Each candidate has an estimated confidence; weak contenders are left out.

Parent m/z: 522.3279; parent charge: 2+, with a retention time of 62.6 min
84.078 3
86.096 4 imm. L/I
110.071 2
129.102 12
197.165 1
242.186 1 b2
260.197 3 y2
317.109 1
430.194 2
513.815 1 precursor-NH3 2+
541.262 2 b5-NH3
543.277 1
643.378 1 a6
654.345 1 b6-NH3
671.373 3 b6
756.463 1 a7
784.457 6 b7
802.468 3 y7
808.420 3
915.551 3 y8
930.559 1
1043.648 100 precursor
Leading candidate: KLSDNILKL, very high
Calculated mass: 1042.6386 Da; Precursor error: +2.5 ppm; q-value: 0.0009; Protein: Nesprin-2 (SYNE2, Q8WXH0); Taxon: Homo sapiens; Observed mass: 1042.641 Da; Stretches of unproven order: S3-I6, K8-L9

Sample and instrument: Sampled organism(s): Homo sapiens. Sample conditions: run type: fraction series; strain: SK-N-MC expressing HLA-A*02:01; material: cells; health: Ewing sarcoma; treatment: untreated; extract: HLA class I peptides (bb7.2 immunoprecipitation); fraction: 5. No digest: the peptides were measured without adding a protease. Recorded on Orbitrap Fusion.